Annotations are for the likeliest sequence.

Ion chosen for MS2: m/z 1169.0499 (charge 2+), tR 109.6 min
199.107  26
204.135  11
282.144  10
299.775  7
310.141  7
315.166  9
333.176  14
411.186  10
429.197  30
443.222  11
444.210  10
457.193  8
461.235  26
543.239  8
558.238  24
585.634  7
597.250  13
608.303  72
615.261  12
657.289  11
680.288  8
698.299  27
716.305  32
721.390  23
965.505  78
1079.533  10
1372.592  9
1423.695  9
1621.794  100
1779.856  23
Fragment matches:
- 204.135: y2
- 333.176: y3
- 461.235: y4
- 608.303: y5
- 721.390: y6
- 965.505: y8
- 1079.533: y9
- 1423.695: y12
- 1621.794: y14
- 1779.856: y16
- 199.107: b2
- 429.197: b4
- 558.238: b5
- 615.261: b6
- 716.305: b7
- 1372.592: b13
- 315.166: y3-H2O
- 443.222: y4-H2O
- 444.210: y4-NH3
- 282.144: b3-H2O
- 411.186: b4-H2O
- 597.250: b6-H2O
- 698.299: b7-H2O
- 457.193: int(PTEE)
- 543.239: int(PTSEQ)
ID: TPTEEGTPTSEQNPFLFQEGK (prob. 0.99)
PTMs: none | Formula: C102H153N25O38 | Share of listed intensity explained: 94% | Bonds covered: 13 of 20 | Organism: Mus musculus | Measured neutral mass: 2336.085 Da | Stretches of unproven order: T1-P2, T3-E4, P8-T9, S10-Q12, P14-F15, G20-K21

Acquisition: The sample was taken from Mus musculus. Sample details: material: whole brain lysate immunoprecipitate; treatment: anti-Gαo IP, GTPγS; dose: 100 µM nucleotide; extract: gel plug in-gel tryptic digest. The protease here was trypsin. Run on Q Exactive Plus.